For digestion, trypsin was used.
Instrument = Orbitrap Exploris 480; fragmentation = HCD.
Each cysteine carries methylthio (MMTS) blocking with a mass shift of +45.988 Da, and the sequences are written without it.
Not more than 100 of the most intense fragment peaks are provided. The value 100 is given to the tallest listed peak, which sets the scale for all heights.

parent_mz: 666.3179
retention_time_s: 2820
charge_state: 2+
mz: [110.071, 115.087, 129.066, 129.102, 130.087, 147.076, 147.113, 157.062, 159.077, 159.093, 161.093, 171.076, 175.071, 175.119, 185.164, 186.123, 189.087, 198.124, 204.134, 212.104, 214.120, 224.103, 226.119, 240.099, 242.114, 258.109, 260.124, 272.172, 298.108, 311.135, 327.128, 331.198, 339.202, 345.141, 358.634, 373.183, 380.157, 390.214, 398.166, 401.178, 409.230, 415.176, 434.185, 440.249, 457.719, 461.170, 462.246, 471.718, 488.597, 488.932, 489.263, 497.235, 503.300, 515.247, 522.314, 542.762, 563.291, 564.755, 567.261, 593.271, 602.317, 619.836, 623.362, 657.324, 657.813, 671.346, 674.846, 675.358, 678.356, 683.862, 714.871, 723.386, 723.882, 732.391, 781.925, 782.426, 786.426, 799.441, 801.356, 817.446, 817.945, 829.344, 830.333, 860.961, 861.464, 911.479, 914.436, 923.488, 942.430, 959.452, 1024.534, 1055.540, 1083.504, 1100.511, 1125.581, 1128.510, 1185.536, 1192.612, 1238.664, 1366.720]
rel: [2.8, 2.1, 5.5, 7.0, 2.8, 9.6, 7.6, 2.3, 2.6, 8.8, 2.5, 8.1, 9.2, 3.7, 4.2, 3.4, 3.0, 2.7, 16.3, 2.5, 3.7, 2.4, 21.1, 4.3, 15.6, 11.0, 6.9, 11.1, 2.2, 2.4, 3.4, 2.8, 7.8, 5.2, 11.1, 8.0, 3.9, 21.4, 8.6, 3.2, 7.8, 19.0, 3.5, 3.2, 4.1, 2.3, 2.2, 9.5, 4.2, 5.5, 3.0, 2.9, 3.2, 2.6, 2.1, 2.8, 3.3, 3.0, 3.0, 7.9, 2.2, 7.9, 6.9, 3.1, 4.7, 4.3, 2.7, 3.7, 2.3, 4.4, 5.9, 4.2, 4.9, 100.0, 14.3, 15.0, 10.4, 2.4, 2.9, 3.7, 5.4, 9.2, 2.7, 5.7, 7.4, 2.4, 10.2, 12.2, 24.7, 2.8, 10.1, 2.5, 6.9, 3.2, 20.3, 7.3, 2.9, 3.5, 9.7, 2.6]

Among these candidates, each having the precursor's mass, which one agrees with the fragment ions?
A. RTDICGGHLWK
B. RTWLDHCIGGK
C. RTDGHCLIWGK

Answer: C

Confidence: highly likely
Labelled peaks: [(147.113, "y1"), (204.134, "y2"), (390.214, "y3"), (503.300, "y4"), (959.452, "y8"), (373.183, "b3"), (567.261, "b5"), (358.634, "b6²⁺"), (829.344, "b7"), (415.176, "b7²⁺"), (942.430, "b8"), (471.718, "b8²⁺"), (1128.510, "b9"), (564.755, "b9²⁺"), (1185.536, "b10"), (593.271, "b10²⁺"), (129.102, "y1-H2O"), (130.087, "y1-NH3"), (186.123, "y2-H2O"), (914.436, "a8"), (1100.511, "a9"), (657.813, "precursor-NH3²⁺"), (110.071, "imm(H)"), (159.093, "imm(W)")]